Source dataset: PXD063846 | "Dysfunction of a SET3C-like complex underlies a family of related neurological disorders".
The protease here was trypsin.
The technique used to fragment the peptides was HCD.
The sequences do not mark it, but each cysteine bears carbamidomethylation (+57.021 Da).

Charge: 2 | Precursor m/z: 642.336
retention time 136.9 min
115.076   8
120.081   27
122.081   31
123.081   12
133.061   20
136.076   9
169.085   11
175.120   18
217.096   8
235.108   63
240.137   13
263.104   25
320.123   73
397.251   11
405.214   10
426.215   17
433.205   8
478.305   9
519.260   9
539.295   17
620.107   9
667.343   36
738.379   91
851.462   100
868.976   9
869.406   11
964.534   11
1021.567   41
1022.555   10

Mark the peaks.
y1+ +R 175.12
y5+ 667.34
y6+ +A 738.38
y7+ +I 851.46
y8+ +L 964.53
y9+ +G 1021.57
b2+ +N[+0.9840]F 263.10
b3+ +G 320.12
b4+ +L 433.21
a2+ 235.11
a4+ 405.21
imm(F) 120.08
imm(Y) 136.08

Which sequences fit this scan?
N[+0.9840]FGLIASYLER
P(correct): 0.95
Lower-ranked matches: none found